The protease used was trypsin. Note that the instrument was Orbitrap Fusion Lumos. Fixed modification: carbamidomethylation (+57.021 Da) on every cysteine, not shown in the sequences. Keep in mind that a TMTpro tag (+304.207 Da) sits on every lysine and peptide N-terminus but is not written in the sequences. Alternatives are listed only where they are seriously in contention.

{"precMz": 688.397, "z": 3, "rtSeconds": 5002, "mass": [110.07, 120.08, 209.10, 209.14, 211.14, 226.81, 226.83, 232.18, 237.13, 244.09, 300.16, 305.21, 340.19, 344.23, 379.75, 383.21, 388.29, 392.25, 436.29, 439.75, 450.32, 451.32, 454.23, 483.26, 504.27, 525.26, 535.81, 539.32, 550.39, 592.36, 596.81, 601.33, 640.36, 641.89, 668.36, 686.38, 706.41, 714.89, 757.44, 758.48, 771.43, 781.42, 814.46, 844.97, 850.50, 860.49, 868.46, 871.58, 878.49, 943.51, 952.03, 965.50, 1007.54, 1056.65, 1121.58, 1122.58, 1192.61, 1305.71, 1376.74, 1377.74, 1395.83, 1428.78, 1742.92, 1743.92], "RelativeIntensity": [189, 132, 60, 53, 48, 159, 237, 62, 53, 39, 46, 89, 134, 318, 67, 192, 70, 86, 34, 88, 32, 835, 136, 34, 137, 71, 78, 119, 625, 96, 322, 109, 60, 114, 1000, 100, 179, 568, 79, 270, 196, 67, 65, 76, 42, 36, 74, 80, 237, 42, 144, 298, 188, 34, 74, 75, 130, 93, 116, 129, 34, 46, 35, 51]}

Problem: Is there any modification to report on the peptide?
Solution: No.

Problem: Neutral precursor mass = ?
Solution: M = (m/z − 1.00728) × 3 = 2062.169 Da.

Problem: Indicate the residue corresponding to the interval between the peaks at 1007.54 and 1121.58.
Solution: That is a gap of 114.04, so it matches asparagine (N) (residue mass 114.04).

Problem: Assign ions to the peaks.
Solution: 110.07 (Imm-H), 120.08 (Imm-F), 209.10 (internal AH), 209.14 (internal HV-28), 211.14 (internal PL), 237.13 (internal HV), 244.09 (internal EN), 305.21 (cleaved tag), 340.19 (internal EPL), 344.23 (y3^2+), 379.75 (y4^2+), 392.25 (b1), 436.29 (y5^2+), 451.32 (y1), 454.23 (internal PLEN), 525.26 (internal PLENA), 539.32 (b2), 550.39 (y2), 640.36 (a3), 668.36 (b3), 758.48 (y4), 850.50 (a5), 860.49 (b5-18), 871.58 (y5), 878.49 (b5), 1007.54 (b6), 1056.65 (y7), 1121.58 (b7), 1122.58 (b7 isotope), 1192.61 (b8), 1305.71 (b9), 1376.74 (b10), 1377.74 (b10 isotope), 1395.83 (y10)

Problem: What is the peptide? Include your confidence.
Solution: SFEPLENALAHVK 99%

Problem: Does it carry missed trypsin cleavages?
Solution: None were missed.

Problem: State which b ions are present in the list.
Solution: b1, b2, b3, b5, b6, b7, b8, b9 and b10.

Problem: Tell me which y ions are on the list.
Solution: y1, y2, y3, y4, y5, y7 and y10.

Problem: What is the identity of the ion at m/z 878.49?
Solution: The ion b5 accounts for m/z 878.49: the first 5 residues (SFEPL), charge 1+.